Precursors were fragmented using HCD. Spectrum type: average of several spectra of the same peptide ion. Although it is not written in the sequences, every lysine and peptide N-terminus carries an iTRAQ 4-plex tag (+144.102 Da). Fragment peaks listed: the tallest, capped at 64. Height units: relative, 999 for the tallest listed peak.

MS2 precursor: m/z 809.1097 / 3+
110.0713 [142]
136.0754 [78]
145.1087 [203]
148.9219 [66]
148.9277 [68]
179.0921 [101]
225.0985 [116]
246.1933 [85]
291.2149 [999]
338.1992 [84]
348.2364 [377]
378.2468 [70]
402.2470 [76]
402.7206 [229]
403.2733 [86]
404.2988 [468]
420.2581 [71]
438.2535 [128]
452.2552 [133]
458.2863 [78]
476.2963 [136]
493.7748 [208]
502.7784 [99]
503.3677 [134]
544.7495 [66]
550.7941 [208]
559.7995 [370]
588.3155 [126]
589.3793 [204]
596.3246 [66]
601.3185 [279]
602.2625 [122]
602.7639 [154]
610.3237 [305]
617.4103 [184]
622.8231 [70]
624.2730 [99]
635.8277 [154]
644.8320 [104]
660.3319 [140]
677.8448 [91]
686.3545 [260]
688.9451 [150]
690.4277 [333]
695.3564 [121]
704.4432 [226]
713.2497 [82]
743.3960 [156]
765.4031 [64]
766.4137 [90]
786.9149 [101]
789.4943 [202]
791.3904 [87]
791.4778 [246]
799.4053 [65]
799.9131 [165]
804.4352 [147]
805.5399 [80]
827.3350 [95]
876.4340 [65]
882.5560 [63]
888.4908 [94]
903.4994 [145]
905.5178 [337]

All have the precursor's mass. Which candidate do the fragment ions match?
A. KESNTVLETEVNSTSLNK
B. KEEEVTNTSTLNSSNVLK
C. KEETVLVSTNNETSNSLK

(B)

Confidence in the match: very high, 99%
What each peak is: 145.1087 = whole tag | 291.2149 = y1 | 338.1992 = b3++ | 402.7206 = b4++ | 404.2988 = y2 | 452.2552 = b5++ | 493.7748 = b6-H2O++ | 502.7784 = b6++ | 503.3677 = y3 | 550.7941 = b7-H2O++ | 559.7995 = b7++ | 601.3185 = b8-H2O++ | 610.3237 = b8++ | 617.4103 = y4 | 644.8320 = b9-H2O++ | 695.3564 = b10-H2O++ | 704.4432 = y5 | 791.4778 = y6 | 804.4352 = b4 | 888.4908 = y7-NH3 | 903.4994 = b5 | 905.5178 = y7